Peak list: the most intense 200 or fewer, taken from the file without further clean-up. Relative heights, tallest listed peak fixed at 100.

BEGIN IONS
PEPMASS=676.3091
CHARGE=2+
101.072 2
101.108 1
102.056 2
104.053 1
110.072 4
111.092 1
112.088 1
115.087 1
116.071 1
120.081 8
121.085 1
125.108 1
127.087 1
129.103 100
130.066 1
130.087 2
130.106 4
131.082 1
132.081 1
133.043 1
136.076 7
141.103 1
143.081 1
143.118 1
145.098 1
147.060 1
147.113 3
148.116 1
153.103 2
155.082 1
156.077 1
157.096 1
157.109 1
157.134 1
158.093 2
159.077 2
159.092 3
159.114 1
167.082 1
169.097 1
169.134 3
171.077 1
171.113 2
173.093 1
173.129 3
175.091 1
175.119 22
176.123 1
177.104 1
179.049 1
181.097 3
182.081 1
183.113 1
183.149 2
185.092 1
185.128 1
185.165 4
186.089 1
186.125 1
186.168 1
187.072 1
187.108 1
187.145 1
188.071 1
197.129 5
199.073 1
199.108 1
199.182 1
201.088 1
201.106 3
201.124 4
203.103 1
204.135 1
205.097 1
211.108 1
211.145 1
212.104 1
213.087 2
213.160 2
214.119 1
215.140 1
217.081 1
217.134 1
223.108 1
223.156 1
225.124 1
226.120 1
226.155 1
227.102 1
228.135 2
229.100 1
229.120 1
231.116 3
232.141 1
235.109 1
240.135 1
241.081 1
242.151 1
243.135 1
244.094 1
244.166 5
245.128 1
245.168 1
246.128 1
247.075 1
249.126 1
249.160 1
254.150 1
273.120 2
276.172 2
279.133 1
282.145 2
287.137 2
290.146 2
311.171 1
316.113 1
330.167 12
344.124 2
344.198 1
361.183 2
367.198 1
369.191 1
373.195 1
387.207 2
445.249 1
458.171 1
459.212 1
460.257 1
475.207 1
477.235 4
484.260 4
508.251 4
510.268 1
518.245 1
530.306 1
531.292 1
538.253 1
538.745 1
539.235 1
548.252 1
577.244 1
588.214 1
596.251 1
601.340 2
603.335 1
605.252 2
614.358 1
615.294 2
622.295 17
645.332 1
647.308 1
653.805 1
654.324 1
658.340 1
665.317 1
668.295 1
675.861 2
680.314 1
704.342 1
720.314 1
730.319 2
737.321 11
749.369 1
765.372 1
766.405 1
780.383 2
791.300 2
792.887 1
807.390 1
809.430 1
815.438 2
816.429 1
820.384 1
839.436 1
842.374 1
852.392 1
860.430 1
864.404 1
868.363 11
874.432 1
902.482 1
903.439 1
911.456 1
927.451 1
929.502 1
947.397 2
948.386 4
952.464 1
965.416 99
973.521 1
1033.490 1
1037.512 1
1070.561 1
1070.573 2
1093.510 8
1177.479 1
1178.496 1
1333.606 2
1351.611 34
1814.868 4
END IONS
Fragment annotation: 175.119: y1 +R, 290.146: y2 +D, 361.183: y3 +A, 508.251: y4 +F, 622.295: y5 +N, 737.321: y6 +D, 868.363: y7 +M, 965.416: y8 +P, 1093.510: y9 +K, 387.207: b3 +[Gln->pyro-Glu]-QFK, 484.260: b4 +P, 615.294: b5 +M, 730.319: b6 +D, 157.109: y1-H2O, 158.093: y1-NH3, 273.120: y2-NH3, 947.397: y8-H2O, 948.386: y8-NH3, 538.253: y9-H2O^2+, 538.745: y9-NH3^2+, 369.191: b3-H2O, 231.116: a2, 1351.611: parent, 159.077: AD-CO internal, 187.072: AD internal, 201.106: PM-CO internal, 226.155: KP internal, 229.100: PM internal, 247.075: MD internal, 276.172: FK internal, 458.171: PMDN internal, 101.072: Imm-Q, 101.108: Imm-K, 104.053: Imm-M, 112.088: Imm-R-NH3, 120.081: Imm-F, 121.085: Imm-F 13C, 176.123: y1 13C
Candidate: [Gln->pyro-Glu]-QFKPMDNFADR (99%)
Modifications: cyclisation to pyroglutamate on the N-terminus; Molecular formula: C60H86N16O18S; Calculated mass: 1350.6027 Da; Precursor error: +0.7 ppm; Explained intensity: 49%; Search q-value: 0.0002; Observed mass: 1350.604 Da

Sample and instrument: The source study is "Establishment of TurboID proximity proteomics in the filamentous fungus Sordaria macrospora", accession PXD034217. Species of origin: Sordaria macrospora. Experimental condition: material: mycelium; medium: Sordaria Westergaard's medium with 50 nM biotin and 40 mg/L arginine; time: 4 days growth; treatment: biotin boost 10 µM, 30 min; extract: biotin affinity purification (Strep-Tactin). The enzyme used for digestion was trypsin. Measurements were performed with Q Exactive HF as the instrument. Charge deconvolution was applied to those fragments whose charge was readable.